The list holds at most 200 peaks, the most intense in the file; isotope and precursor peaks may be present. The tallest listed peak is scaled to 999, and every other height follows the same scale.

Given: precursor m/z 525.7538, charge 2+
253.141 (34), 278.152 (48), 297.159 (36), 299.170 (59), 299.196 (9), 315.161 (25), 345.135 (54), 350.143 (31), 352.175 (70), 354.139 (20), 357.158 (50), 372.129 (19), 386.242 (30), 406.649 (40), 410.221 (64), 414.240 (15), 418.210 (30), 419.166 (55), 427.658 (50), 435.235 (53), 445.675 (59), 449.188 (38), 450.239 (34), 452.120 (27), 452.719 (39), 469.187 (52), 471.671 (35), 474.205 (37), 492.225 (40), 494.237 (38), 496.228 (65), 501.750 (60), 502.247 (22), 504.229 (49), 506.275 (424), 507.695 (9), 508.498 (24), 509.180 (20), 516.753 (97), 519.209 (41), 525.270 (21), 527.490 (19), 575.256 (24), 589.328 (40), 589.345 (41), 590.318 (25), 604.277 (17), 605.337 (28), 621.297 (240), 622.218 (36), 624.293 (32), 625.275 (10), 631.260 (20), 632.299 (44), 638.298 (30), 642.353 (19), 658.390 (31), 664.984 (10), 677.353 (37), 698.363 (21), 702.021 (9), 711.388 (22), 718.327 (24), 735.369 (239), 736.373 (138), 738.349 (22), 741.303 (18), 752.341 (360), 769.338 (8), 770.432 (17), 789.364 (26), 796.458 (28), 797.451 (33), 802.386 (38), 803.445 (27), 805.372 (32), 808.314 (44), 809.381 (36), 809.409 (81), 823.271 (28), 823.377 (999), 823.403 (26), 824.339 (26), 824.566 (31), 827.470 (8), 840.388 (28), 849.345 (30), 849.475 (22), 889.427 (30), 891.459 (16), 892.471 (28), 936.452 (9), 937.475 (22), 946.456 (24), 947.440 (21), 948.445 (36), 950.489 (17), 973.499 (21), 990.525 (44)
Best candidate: NIAMDAPYR
Chance of being right: 99%
Modifications: none; Elemental formula: C45H71N13O14S; Calculated mass: 1049.4964 Da; Precursor error: -3.2 ppm; Matched intensity: 43%; Protein: NADH-quinone oxidoreductase subunit I (nuoI, Q57DU3); Organism: Brucella abortus; Precursor neutral mass: 1049.493 Da; Order taken from the database: P7-R9
Ion assignments: 299.170 [b3], 418.210 [y3-17], 435.235 [y3], 506.275 [y4], 516.753 [prec-18^2+], 604.277 [y5-17], 621.297 [y5], 752.341 [y6], 805.372 [y7-18], 823.377 [y7], 936.452 [y8]

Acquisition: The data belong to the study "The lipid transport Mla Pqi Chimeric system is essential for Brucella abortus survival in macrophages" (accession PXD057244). Material from Brucella abortus was analysed. The sample: material: cell lysate; extract: Strep-tag affinity pull-down of MpcA (MagStrep XT beads). Digestion: trypsin. For these measurements the instrument was timsTOF Pro.